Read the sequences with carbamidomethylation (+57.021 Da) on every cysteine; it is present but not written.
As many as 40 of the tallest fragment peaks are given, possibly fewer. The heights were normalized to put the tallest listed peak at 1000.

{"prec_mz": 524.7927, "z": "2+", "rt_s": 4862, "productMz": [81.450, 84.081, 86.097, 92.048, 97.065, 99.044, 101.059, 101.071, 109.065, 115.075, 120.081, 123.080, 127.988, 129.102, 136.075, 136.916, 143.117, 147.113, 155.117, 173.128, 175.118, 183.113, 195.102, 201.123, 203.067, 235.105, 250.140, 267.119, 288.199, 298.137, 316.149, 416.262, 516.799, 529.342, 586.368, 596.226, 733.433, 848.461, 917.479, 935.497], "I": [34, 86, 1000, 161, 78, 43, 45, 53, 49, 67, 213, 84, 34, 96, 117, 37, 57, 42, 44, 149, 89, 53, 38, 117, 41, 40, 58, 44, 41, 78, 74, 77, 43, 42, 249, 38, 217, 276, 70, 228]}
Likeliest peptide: ISDFGIQLR (uncertain, 50%); alternatively LSDFGLQLR (uncertain, 50%)
Leucine and isoleucine cannot be told apart here.
Observed mass: 1047.571 Da
Assigned peaks (first sequence):
175.118 y1
288.199 y2
416.262 y3
529.342 y4
586.368 y5
733.433 y6
848.461 y7
935.497 y8
201.123 b2
316.149 b3
917.479 y8-H2O
183.113 b2-H2O
298.137 b3-H2O
173.128 a2
203.067 int. SD
86.097 imm(L/I)
101.071 imm(Q)
120.081 imm(F)

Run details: Seawater sequentially filtered (10, 3, 0.2 µm); 0.2 µm filter proteins extracted, TCA precipitated, SDS-PAGE separated into 20 gel slices, in-gel trypsin digestion; label-free LC-MS/MS on Q Exactive. Experimental condition: organism: bacterioplankton community (unclassified bacteria); material: seawater, 0.2-3 µm filter fraction (free-living bacteria); setting: coastal North Sea, 1 m depth, spring phytoplankton bloom; time: sampling day 7; time of day: 9 pm (late); fraction: gel slice 20. Digestion protease: trypsin. Instrument: Q Exactive (fragmentation by HCD).